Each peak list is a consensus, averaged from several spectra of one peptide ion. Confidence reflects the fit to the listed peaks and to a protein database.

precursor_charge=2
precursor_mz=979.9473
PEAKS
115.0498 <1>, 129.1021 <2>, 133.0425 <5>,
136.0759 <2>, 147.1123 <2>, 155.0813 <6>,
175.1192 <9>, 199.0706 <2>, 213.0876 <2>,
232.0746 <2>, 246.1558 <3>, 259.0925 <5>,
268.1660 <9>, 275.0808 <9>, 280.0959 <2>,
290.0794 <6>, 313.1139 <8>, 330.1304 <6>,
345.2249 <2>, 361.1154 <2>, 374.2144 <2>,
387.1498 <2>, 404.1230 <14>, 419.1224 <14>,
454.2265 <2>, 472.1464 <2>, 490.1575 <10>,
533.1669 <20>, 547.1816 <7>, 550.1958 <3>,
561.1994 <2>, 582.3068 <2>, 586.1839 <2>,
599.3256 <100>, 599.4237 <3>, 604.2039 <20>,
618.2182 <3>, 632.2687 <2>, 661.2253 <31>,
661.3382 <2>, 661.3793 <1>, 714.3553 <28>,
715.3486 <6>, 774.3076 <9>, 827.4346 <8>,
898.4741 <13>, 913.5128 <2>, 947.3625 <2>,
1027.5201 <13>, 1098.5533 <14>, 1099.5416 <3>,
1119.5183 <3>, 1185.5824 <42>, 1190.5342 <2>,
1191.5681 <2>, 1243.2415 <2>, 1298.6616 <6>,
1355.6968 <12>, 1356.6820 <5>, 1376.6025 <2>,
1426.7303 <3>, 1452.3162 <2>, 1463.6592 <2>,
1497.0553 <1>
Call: (carb)-AC(cam)EEAGISAEAIDPQQAR (secure)
Modifications: carbamylation on the N-terminus and carbamidomethylation on C2 | Elemental formula: C78H127N25O32S | Matched intensity: 83% | Taxon: Escherichia coli | Residues whose order the peaks leave open: P14-Q15
Fragment annotation: 599.3256 [y5], 1185.5824 [y11], 661.2253 [b6], 714.3553 [y6], 604.2039 [b5], 533.1669 [b4], 404.1230 [b3], 419.1224 [internal C(cam)EE], 1098.5533 [y10], 898.4741 [y8], 1027.5201 [y9], 1355.6968 [y13], 490.1575 [internal C(cam)EEA], 175.1192 [y1], 275.0808 [b2], 774.3076 [b7], 827.4346 [y7], 1298.6616 [y12], 290.0794 [internal C(cam)E], 330.1304 [internal EEA], 715.3486 [y6 M+1], 133.0425 [imm. C(cam)], 1356.6820 [y13 M+1], 259.0925 [internal EE], 1426.7303 [y14], 1099.5416 [y10 M+1], 246.1558 [y2], 387.1498 [internal EEAG], 374.2144 [y3], 213.0876 [internal DP], 454.2265 [internal IDPQ], 115.0498 [b1]

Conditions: Source species: Escherichia coli. The fragmentation method was HCD.